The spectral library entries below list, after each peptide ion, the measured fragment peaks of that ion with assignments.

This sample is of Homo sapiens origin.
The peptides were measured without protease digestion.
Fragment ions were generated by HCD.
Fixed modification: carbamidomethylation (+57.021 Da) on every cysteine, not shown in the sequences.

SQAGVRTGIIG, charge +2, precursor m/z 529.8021
120.081 18
129.102 4
136.062 5
136.076 10
147.113 4
177.103 6
181.061 12
187.060 6
188.103 5 a2
189.123 43 y2
199.072 12 b2-17
201.040 3
205.097 7
215.055 8
216.098 83 b2
217.098 6 b2+i
219.050 12
224.078 5
227.176 4 II internal
228.135 4 AGV internal
233.066 27
233.114 6
234.110 5
235.081 5
269.161 5
275.113 6
284.140 5
285.159 7
287.135 17 b3
293.124 5
303.104 4
321.116 6
327.137 4
327.203 5
336.131 4
337.127 8
338.111 9
339.129 20
340.186 4
344.157 4 b4
355.070 4
355.160 4
356.125 6
376.737 4
379.202 3 b8^2
383.209 4
384.125 4
398.208 5
398.709 5
399.210 9
412.114 3
413.213 7
414.227 4
415.179 5
415.219 5
421.135 5
421.746 15
427.218 6
435.743 21 b9^2
438.197 6
442.163 3
443.227 5 b5
448.745 8
449.130 6
455.158 4
466.117 5
467.140 4
468.231 4
469.775 4
477.281 4 y10-18^2
478.288 11
483.134 4
483.773 7 b10-17^2
484.128 13
485.286 11
486.287 11 y10^2
492.287 11 b10^2
493.159 4
494.160 8
502.230 4
511.184 27
511.320 5
512.205 60
520.797 6 parent-18^2
521.251 18
599.328 6 b6
616.379 14 y6
689.359 5
690.361 12
715.445 4 y7
757.395 8 b8
768.475 6
772.467 36 y8
782.494 4
825.411 7
843.506 100 y9
853.434 12
854.458 4
870.481 92 b9
910.446 7
Confidence in the match: 99%

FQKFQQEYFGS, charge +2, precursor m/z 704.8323
120.081 100 Imm-F
123.080 16
129.102 19
133.065 16
136.075 43 Imm-Y
145.061 15 y2-18
160.043 5
163.071 23 y2
165.102 20
187.061 6
205.097 27 FG internal
214.090 23
215.055 6
233.066 14
259.107 7 b2-17
265.118 5 EY-28 internal
276.134 42 b2
283.144 13
289.122 11
292.129 29 y3-18
293.113 12 EY internal
310.140 45 y3
312.049 17
333.118 6
355.123 5
368.160 4 YFG internal
387.203 6 b3-17
391.079 9
393.175 10
404.211 14 b6^2
405.231 5
451.217 12
454.193 6
455.196 10 y4-18
457.192 5
464.249 5
468.731 8 b7^2
469.233 11
473.204 14 y4
497.222 19
513.155 11
515.236 12
527.755 7
528.250 4
531.206 11
532.743 7
533.240 8 FQQE internal
536.266 19
541.750 8 b8-17^2
542.256 10 b8-17^2+i
545.150 5
550.263 19 b8^2
551.298 8 b4
574.251 8
579.274 5
584.237 6 y5-18
601.288 12
602.245 5 y5
607.223 23
609.242 5
609.800 9
610.303 13
613.268 4
615.788 5
623.798 7 b9^2
624.298 7 b9^2+i
625.233 9
629.697 4
638.813 6
641.128 9
643.321 5
659.249 10
661.223 11
661.331 11
662.327 7 b5-17
669.173 9
669.258 8
679.357 15 b5
687.024 6
687.274 92
695.823 11 parent-18^2
696.309 22
696.824 12
712.295 5 y6-18
730.301 8 y6
789.381 7
807.411 14 b6
824.393 11
825.396 13
826.387 9
843.369 7
902.392 4
936.459 19 b7
971.463 6
1066.484 7
1081.503 5 b8-18
1082.506 11
1099.520 22 b8
1133.526 21 y9
1246.596 8 b9
Confidence in the match: 99%

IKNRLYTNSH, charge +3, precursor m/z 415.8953
129.103 59
136.076 2 Imm-Y
139.659 2
156.077 29 y1
197.165 2
225.098 2 y2-18
225.160 2 b2-17
242.186 6 b2
243.109 5 y2
244.106 2
248.161 1
256.670 3 b4^2
299.213 5
311.138 1 y5^2
313.211 6 b5^2
324.161 1
357.152 4 y3
359.666 3
372.525 6
378.201 13 y9^3
380.746 3
394.548 1
394.744 5 b6^2
396.888 2
397.217 2
398.149 5
400.561 8
401.552 1
404.217 3
406.225 2
406.699 3
407.183 3
407.739 2
409.573 2
409.893 13 parent-18^3
410.223 20 parent-17^3
445.265 1 b7^2
445.728 3 y7^2
449.902 4
450.263 4
458.201 11 y4
479.747 2
485.231 1
489.265 2
493.744 8 y8-18^2
494.238 10 y8-17^2
498.269 3
502.291 3 b8^2
502.751 99 y8^2
512.330 1 b4
523.295 1
531.806 2
536.798 3 b9-18^2
537.292 2 b9-17^2
543.793 2
543.861 2
544.295 2
545.804 7 b9^2
547.302 1 NRLY internal
548.792 1
549.280 2
549.785 2
554.810 4
557.792 6 y9-18^2
558.287 12 y9-17^2
566.798 100 y9^2
572.280 3
613.141 2
621.265 6 y5
675.396 2
718.324 2
734.350 2 y6
762.392 1
849.424 4
890.489 1
977.523 2
Confidence in the match: 99%

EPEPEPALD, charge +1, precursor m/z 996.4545
122.081 2
123.117 2
127.039 3
136.062 3
145.050 1
169.097 5 PA internal
173.095 1
193.139 3
199.107 2 a2
209.092 6
227.103 24 b2
231.061 1
233.065 1
247.129 7 y2
251.103 2
254.186 2
279.098 3
282.181 9 PAL internal
298.140 2 EPA internal
300.195 2
301.055 3
301.105 1
310.139 2
324.155 9 PEP internal
328.150 1 a3
330.060 3
338.135 9
343.114 1
351.133 1
356.145 10 b3
378.675 1
391.157 1
395.193 17 PEPA internal
397.208 6 y4-18
410.185 2
415.219 100 y4
435.187 6 b4-18
453.198 4 b4
478.216 2
481.147 2
490.084 2
505.116 4
506.224 7
507.094 1
508.275 9 PEPAL internal
518.224 3
524.234 3
536.234 9
544.262 2 y5
546.218 2
564.229 41 b5-18
582.239 18 b5
590.251 1
599.389 2
615.274 2
616.131 2
619.357 4
622.734 2
623.303 10 y6-18
637.318 2
641.075 1
641.314 71 y6
661.281 14 b6-18
679.294 1 b6
686.312 2
694.087 1
703.872 3
704.323 6
707.064 2
714.310 3
717.810 2
726.880 2
732.160 2
732.320 26 b7-18
737.017 3
750.332 7 b7
760.722 1
770.355 2 y7
784.211 2
784.396 1
812.268 2
822.333 1
827.396 1
835.423 5 a8
839.406 2
845.405 7 b8-18
847.351 3
853.006 2
863.416 14 b8
867.408 2 y8
897.267 1
904.265 2
916.282 2
918.198 2
933.344 2
948.430 2
960.179 3
978.318 21
978.775 1
986.871 2
Confidence in the match: 99%